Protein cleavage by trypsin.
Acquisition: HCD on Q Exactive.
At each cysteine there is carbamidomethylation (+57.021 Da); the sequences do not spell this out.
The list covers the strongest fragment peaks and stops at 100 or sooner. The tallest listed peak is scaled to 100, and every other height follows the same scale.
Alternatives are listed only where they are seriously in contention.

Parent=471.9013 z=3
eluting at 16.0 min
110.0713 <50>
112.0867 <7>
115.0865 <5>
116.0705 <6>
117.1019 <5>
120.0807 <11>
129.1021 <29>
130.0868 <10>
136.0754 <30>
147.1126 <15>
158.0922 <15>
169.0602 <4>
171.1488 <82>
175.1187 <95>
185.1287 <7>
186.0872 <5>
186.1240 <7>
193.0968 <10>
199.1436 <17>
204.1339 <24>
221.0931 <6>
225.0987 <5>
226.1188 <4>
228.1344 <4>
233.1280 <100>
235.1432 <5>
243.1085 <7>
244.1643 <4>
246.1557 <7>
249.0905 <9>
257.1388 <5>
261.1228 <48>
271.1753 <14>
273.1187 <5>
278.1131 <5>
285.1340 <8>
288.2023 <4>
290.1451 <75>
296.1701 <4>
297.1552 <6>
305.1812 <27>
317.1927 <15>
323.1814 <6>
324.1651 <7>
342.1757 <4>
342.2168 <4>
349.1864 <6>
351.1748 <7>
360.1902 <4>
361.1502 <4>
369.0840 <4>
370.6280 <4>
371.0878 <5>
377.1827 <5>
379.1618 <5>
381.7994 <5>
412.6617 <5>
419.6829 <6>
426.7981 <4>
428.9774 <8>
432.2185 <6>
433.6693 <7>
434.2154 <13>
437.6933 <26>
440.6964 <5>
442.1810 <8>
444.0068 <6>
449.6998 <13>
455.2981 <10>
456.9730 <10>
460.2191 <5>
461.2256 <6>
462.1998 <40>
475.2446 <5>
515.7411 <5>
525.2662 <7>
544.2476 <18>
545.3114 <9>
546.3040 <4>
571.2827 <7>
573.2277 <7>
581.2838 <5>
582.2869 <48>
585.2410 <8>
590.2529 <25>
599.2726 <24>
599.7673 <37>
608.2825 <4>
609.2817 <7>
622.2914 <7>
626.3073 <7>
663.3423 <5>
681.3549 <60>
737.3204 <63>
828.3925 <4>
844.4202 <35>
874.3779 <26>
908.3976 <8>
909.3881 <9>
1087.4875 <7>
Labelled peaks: y1 +R 175.1187, y2 +D 290.1451, y5 +QGD 590.2529, y6 +F 737.3204, y7 +H 874.3779, y7^2 437.6933, y9^2 +GV 515.7411, y10 +G 1087.4875, y10^2 544.2476, y11^2 +Q 608.2825, b2 +VV 199.1436, y1-17 158.0922, y2-17 273.1187, y5-17 573.2277, y11-18^2 599.2726, y11-17^2 599.7673, a2 171.1488, internal QG 186.0872, internal VQ 228.1344, internal QGG 243.1085, internal HF-28 257.1388, internal HF 285.1340, internal VQGG 342.1757, internal GGVH 351.1748, imm. H 110.0713, imm. R-17 112.0867, imm. F 120.0807
Peptide call: VVQGGVHFQGDDR
Match probability: 0.99
Molecular formula: C60H92N20O20
Calculated mass: 1412.6797 Da
Mass error: +1.7 ppm
Matched intensity: 42%
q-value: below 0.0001
Measured neutral mass: 1412.682 Da
Order taken from the database: G5-V6, Q9-D11